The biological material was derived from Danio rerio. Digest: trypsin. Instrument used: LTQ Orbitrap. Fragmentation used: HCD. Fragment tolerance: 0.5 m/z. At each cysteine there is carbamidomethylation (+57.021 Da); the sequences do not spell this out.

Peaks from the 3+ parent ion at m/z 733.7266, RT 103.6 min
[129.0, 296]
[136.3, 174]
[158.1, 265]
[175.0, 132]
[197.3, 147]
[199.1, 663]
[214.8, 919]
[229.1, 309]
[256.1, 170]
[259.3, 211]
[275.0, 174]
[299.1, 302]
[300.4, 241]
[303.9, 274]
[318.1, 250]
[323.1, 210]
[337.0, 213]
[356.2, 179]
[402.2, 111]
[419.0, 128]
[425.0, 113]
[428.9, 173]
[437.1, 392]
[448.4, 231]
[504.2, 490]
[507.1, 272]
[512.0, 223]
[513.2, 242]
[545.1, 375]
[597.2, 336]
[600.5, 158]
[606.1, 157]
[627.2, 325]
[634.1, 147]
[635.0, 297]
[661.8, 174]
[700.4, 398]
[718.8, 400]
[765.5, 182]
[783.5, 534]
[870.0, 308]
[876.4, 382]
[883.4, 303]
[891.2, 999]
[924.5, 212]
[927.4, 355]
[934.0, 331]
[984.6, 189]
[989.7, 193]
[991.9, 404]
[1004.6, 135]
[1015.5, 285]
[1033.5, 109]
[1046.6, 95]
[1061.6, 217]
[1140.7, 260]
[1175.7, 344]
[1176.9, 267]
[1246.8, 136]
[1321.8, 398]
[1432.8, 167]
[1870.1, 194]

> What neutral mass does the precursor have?
2198.158 Da, i.e. (m/z − 1.00728) × 3.

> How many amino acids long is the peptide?
18 residues in total.

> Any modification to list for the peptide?
The answer is no.

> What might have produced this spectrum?
RRDPELWASVLLETNPFR (near certain, 99%)

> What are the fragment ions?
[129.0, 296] a1
[136.3, 174] none
[158.1, 265] y1-NH3
[175.0, 132] y1
[197.3, 147] none
[199.1, 663] none
[214.8, 919] b3(2+)
[229.1, 309] none
[256.1, 170] none
[259.3, 211] none
[275.0, 174] none
[299.1, 302] none
[300.4, 241] none
[303.9, 274] none
[318.1, 250] none
[323.1, 210] none
[337.0, 213] none
[356.2, 179] none
[402.2, 111] y3-NH3
[419.0, 128] y3
[425.0, 113] none
[428.9, 173] none
[437.1, 392] none
[448.4, 231] none
[504.2, 490] none
[507.1, 272] b4-H2O
[512.0, 223] none
[513.2, 242] b8(2+)
[545.1, 375] y9(2+)
[597.2, 336] none
[600.5, 158] none
[606.1, 157] b10(2+)
[627.2, 325] b16(3+)
[634.1, 147] none
[635.0, 297] none
[661.8, 174] none
[700.4, 398] none
[718.8, 400] b12(2+)
[765.5, 182] none
[783.5, 534] b13(2+)
[870.0, 308] none
[876.4, 382] y7
[883.4, 303] none
[891.2, 999] b15(2+)
[924.5, 212] none
[927.4, 355] none
[934.0, 331] none
[984.6, 189] none
[989.7, 193] y8
[991.9, 404] none
[1004.6, 135] none
[1015.5, 285] none
[1033.5, 109] none
[1046.6, 95] none
[1061.6, 217] none
[1140.7, 260] none
[1175.7, 344] y10
[1176.9, 267] y10 13C
[1246.8, 136] y11
[1321.8, 398] none
[1432.8, 167] y12
[1870.1, 194] none